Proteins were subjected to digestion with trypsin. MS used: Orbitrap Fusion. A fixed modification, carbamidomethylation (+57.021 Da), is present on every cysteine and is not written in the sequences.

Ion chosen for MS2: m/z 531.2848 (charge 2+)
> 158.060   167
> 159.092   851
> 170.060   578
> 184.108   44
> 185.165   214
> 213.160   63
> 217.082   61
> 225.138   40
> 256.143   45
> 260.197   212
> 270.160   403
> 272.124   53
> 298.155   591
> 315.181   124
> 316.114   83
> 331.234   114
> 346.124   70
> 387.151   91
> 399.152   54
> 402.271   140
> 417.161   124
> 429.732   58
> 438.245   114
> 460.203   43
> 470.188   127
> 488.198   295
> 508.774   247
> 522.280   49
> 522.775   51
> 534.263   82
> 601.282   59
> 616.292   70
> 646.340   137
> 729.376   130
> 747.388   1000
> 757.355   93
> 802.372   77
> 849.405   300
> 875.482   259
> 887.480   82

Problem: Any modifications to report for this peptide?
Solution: No, none.

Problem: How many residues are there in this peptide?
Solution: Residue count: 9.

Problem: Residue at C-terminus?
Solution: Residue: lysine (K).

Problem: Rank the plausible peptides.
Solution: WKTDEAAIK, probability 0.99

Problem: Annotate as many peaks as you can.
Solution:
| m/z | ion |
|---|---|
| 260.197 | y2 |
| 331.234 | y3 |
| 402.271 | y4 |
| 646.340 | y6 |
| 747.388 | y7 |
| 875.482 | y8 |
| 438.245 | y8^2 |
| 315.181 | b2 |
| 802.372 | b7 |
| 729.376 | y7-18 |
| 429.732 | y8-17^2 |
| 298.155 | b2-17 |
| 522.280 | prec-18^2 |
| 522.775 | prec-17^2 |
| 217.082 | TD internal |
| 272.124 | EAA internal |
| 316.114 | DEA internal |
| 346.124 | TDE internal |
| 387.151 | DEAA internal |
| 417.161 | TDEA internal |
| 159.092 | Imm-W |

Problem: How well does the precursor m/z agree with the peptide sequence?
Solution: Since the calculated m/z is 531.2849, the error works out to -0.2 ppm.

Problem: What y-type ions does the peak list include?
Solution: y2, y3, y4, y6, y7 and y8.

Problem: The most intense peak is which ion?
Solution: The peak at m/z 747.388 belongs to y7, i.e. the last 7 residues (TDEAAIK), charge 1+.